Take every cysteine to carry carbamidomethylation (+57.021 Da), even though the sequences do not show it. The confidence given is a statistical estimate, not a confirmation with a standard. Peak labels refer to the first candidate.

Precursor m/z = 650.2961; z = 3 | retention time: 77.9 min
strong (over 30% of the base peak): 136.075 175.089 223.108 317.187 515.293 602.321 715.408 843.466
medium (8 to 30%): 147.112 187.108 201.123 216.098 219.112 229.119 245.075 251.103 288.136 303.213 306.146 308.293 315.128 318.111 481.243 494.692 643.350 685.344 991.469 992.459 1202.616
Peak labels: 147.112 (y1), 175.089 (a2), 201.123 (internal IS), 229.119 (internal DL), 245.075 (internal DE), 303.213 (y2), 315.128 (internal EQG), 318.111 (b3), 515.293 (y4), 602.321 (y5), 715.408 (y6), 843.466 (y7), 1202.616 (y10)
Putative peptide: MADEQGDMDLQISPDRK (very strong, 99%)
Precursor error: -0.1 ppm | Explained intensity: 55% | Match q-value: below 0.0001 | Measured neutral mass: 1947.866 Da

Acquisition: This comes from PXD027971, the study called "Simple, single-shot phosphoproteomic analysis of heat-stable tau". The study's record names Macaca mulatta and Rattus norvegicus. Recorded for this sample: material: dorsolateral prefrontal cortex; time: 7 years of age; age group: young; extract: heat-stable fraction, total lysate (unenriched). The proteins underwent trypsin digestion. Instrument: Q Exactive.